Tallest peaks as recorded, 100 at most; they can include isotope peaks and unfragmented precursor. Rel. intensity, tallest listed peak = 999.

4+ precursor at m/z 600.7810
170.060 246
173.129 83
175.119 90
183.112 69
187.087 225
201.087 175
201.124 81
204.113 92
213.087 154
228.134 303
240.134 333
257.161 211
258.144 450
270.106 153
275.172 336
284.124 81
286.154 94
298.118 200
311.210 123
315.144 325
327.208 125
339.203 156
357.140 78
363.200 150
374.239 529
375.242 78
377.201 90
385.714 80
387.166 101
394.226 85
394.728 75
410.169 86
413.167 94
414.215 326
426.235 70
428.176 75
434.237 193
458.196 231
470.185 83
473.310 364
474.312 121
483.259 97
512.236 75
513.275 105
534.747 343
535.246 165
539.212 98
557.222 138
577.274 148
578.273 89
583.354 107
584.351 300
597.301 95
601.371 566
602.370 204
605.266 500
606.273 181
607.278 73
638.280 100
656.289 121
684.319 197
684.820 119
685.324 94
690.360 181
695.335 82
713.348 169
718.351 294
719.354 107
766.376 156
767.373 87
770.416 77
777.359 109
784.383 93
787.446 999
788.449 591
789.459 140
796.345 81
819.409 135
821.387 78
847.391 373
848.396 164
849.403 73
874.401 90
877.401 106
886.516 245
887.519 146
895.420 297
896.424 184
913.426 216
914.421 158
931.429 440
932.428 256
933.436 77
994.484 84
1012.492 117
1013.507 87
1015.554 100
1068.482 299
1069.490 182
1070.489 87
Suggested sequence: DRGEFLEWAEVHGNYYATSR 99%
Modifications: none
Theoretical neutral mass: 2399.0931 Da
Ion assignments:
y1: 175.119
y3: 363.200
y4: 434.237
y5: 597.301
y7: 874.401
y8: 931.429
y9: 1068.482
y9^2: 534.747
y12^2: 684.319
y13^2: 777.359
b4: 458.196
b5: 605.266
b6: 718.351
b7: 847.391
b16^3: 656.289
y8-H2O: 913.426
a5: 577.274
a6: 690.360
internal EWA: 387.166
y9^2 iso1: 535.246
a5 iso1: 578.273
b5 iso1: 606.273
b5 iso2: 607.278
y12^2 iso1: 684.820
y12^2 iso2: 685.324
b6 iso1: 719.354
b7 iso1: 848.396
b7 iso2: 849.403
y8 iso1: 932.428
y8 iso2: 933.436
y9 iso1: 1069.490
y9 iso2: 1070.489

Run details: The sample material stems from Cupriavidus metallidurans CH34. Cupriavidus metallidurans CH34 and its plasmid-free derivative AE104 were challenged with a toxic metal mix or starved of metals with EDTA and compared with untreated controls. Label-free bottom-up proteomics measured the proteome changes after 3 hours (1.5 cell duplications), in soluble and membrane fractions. The sample: medium: Tris-buffered mineral salt medium with sodium gluconate. Cleaved with trypsin. Mass spectrometer Orbitrap Exploris 480, fragmentation HCD.